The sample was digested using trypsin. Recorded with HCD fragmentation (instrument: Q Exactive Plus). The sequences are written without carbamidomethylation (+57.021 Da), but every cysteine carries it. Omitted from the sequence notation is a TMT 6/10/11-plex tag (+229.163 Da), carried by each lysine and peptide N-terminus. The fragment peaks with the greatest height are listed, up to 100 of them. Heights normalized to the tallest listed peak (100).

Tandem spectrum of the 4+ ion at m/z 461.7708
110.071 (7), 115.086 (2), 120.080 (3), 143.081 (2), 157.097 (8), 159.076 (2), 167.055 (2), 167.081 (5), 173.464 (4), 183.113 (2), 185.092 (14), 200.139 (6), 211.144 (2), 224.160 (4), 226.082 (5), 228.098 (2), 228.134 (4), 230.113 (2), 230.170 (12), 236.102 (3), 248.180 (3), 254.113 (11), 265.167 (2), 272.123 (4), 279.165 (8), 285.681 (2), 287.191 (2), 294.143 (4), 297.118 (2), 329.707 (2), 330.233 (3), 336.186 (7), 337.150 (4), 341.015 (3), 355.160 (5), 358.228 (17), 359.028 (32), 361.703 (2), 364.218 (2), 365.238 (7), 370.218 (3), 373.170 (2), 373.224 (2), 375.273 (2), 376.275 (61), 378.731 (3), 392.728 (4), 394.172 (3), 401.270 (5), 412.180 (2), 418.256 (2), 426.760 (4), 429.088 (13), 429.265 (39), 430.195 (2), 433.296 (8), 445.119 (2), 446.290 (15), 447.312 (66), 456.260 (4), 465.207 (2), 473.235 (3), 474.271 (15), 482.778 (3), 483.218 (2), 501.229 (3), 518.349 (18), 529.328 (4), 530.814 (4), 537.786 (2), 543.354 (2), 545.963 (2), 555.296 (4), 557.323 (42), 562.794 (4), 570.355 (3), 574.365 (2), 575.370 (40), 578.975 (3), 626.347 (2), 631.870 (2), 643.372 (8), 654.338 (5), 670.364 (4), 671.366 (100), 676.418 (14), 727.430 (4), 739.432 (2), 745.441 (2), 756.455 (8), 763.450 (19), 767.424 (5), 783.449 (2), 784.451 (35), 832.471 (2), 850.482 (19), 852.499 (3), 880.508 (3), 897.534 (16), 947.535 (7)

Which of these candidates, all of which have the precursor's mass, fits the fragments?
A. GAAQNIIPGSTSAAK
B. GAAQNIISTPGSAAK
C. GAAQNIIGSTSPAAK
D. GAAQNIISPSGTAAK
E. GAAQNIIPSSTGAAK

The answer is GAAQNIIPSSTGAAK, option E. Matched b and y ion counts: 15 for A, 14 for B, 14 for C, 16 for D and 18 for E.

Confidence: high
Interpreted peaks: 376.275 [y1], 447.312 [y2], 224.160 [y2^2+], 518.349 [y3], 575.370 [y4], 676.418 [y5], 763.450 [y6], 850.482 [y7], 947.535 [y8], 474.271 [y8^2+], 530.814 [y9^2+], 287.191 [b1], 358.228 [b2], 429.265 [b3], 557.323 [b4], 671.366 [b5], 784.451 [b6], 897.534 [b7], 329.707 [y5-18^2+], 745.441 [y6-18], 373.224 [y6-18^2+], 832.471 [y7-18], 654.338 [b5-17], 767.424 [b6-17], 880.508 [b7-17], 330.233 [a2], 401.270 [a3], 529.328 [a4], 643.372 [a5], 756.455 [a6], 115.086 [AA-28 internal], 143.081 [AA internal], 157.097 [PS-28 internal], 159.076 [TG internal], 167.081 [PS-18 internal], 185.092 [PS internal], 200.139 [NI-28 internal], 211.144 [IP internal], 228.134 [NI internal], 230.113 [TGA internal], 254.113 [PSS-18 internal], 272.123 [PSS internal], 373.170 [PSST internal], 430.195 [PSSTG internal], 501.229 [PSSTGA internal], 230.170 [cleaved tag]